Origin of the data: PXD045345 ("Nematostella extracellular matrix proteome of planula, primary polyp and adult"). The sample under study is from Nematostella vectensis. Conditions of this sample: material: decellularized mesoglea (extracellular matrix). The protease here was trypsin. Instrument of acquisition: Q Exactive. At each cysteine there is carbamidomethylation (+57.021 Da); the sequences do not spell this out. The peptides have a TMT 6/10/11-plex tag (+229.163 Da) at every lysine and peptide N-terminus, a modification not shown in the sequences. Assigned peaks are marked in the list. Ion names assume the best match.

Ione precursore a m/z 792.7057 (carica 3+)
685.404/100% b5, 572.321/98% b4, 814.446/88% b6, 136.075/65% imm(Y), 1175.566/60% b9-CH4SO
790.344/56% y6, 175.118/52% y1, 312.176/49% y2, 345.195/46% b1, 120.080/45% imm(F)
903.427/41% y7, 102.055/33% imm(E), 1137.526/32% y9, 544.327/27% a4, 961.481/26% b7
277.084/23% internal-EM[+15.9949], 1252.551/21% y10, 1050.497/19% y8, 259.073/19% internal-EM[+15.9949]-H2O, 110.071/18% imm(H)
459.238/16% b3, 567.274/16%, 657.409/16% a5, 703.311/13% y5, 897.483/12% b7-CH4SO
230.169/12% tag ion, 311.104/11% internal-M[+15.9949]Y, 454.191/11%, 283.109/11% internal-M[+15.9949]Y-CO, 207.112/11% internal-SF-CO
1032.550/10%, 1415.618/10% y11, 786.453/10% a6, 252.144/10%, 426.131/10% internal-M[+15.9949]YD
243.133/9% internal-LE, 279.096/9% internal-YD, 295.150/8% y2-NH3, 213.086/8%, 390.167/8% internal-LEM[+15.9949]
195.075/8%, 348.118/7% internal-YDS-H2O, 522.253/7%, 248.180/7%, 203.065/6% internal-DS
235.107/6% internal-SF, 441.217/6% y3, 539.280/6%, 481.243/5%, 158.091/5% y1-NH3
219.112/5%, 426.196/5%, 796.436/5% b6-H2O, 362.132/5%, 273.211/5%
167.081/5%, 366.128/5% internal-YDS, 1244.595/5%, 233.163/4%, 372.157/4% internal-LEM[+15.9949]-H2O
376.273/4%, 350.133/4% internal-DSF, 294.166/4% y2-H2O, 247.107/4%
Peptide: N[+0.9840]GGLLEM[+15.9949]YDSFLSDFEHR - confident, 99%
Modifications: deamidation on N1 and oxidation on M7
Formula: C102[13C]4H155N24[15N]O35S
Precursor error: +0.4 ppm
Intensity explained: 90%
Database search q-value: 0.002
Protein's organism: Nematostella vectensis
Residues whose order the peaks leave open: D14-F15